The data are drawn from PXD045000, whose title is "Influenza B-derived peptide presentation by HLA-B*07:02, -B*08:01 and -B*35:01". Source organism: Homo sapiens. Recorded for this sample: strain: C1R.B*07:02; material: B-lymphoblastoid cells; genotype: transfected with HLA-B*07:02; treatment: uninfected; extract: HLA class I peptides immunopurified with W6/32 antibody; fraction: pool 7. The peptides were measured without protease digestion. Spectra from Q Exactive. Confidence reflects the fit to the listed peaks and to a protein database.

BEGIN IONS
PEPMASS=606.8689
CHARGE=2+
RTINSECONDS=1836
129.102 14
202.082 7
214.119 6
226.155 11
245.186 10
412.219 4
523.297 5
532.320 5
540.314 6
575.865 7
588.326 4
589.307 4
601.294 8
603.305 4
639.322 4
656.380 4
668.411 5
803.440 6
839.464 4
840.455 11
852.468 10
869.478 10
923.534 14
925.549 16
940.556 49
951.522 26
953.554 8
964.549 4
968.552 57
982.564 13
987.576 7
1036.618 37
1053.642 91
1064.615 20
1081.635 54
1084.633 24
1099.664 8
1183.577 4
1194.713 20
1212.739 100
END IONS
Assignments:
245.186: y2
987.576: y9
1084.633: y10
226.155: b2
540.314: b5
668.411: b6
869.478: b8
968.552: b9
1081.635: b10
951.522: b9-NH3
1064.615: b10-NH3
532.320: b10-H2O 2+
940.556: a9
1053.642: a10
412.219: internal PSLN
Top candidate: KPSLNKSNVLL
Certainty: 0.99
Alternatives: none
Precursor mass error: -0.4 ppm; Matched intensity: 54%; Cleavages seen: 7 of 10